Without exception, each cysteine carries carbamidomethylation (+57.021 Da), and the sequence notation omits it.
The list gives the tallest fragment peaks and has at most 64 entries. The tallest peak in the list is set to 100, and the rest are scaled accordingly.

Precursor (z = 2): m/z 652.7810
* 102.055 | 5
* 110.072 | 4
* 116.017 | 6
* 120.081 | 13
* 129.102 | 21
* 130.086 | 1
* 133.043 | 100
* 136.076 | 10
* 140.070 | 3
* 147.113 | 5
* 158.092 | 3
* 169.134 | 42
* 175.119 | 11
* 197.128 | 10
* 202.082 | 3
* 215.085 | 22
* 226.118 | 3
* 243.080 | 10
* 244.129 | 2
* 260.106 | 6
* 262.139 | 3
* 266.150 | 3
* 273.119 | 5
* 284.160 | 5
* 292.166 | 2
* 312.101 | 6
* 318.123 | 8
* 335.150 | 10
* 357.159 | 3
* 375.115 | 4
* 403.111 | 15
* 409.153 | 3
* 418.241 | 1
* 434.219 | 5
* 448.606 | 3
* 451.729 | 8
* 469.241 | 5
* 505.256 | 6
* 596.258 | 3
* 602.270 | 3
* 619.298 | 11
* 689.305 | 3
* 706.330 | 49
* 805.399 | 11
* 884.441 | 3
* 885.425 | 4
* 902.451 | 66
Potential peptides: no reliable match

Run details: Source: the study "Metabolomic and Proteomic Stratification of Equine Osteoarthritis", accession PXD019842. This one is from Equus caballus. Sample details: material: synovial fluid; extract: ProteoMiner depleted. The proteins were cleaved with trypsin. The peptides were measured on Q Exactive.